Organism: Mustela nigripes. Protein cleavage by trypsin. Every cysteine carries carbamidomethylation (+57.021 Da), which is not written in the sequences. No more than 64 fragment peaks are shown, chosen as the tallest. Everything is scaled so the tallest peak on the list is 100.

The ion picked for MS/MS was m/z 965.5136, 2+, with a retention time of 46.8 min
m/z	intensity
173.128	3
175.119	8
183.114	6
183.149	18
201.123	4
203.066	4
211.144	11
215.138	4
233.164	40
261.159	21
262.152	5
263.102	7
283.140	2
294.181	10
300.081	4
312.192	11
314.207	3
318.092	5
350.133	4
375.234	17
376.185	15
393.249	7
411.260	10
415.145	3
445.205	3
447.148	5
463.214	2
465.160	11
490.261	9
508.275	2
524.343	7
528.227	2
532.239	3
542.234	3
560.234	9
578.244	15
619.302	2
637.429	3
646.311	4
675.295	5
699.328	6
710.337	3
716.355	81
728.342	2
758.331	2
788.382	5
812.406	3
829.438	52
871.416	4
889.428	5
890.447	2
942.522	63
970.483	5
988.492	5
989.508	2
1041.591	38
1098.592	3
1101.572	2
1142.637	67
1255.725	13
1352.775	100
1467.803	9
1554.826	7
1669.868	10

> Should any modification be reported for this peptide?
No modification to report.

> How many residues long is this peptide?
17 residues long.

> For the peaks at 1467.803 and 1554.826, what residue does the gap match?
They sit 87.023 apart, and that matches serine (S) (residue mass 87.032).

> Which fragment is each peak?
175.119 [y1+], 262.152 [y2+], 375.234 [y3+], 490.261 [y4+], 619.302 [y5+], 716.355 [y6+], 829.438 [y7+], 942.522 [y8+], 1041.591 [y9+], 1142.637 [y10+], 1255.725 [y11+], 1352.775 [y12+], 1467.803 [y13+], 1554.826 [y14+], 1669.868 [y15+], 261.159 [b2+], 376.185 [b3+], 463.214 [b4+], 578.244 [b5+], 675.295 [b6+], 788.382 [b7+], 889.428 [b8+], 988.492 [b9+], 1101.572 [b10+], 699.328 [y6-NH3+], 812.406 [y7-NH3+], 445.205 [b4-H2O+], 560.234 [b5-H2O+], 871.416 [b8-H2O+], 970.483 [b9-H2O+], 233.164 [a2+], 173.128 [internal TV-CO], 183.114 [internal TV-H2O], 183.149 [internal PI-CO], 201.123 [internal TV], 203.066 [internal DS], 211.144 [internal PI], 215.138 [internal IT], 263.102 [internal FD], 294.181 [internal PIT-H2O], 300.081 [internal DSD-H2O], 312.192 [internal PIT], 314.207 [internal ITV], 318.092 [internal DSD], 350.133 [internal FDS], 411.260 [internal PITV], 415.145 [internal DSDP], 465.160 [internal FDSD], 524.343 [internal PITVI], 637.429 [internal PITVIL]

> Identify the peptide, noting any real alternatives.
LFDSDPITVILPEDLSR
Posterior probability: 99%

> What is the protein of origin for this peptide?
Clusterin (CLU, M3XP98, Mustela putorius), residues 422 to 438; the same sequence is also encoded elsewhere (other genes: 1).

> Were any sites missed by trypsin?
Count: 0.

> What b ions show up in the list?
b2, b3, b4, b5, b6, b7, b8, b9 and b10.

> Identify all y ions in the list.
y1, y2, y3, y4, y5, y6, y7, y8, y9, y10, y11, y12, y13, y14 and y15.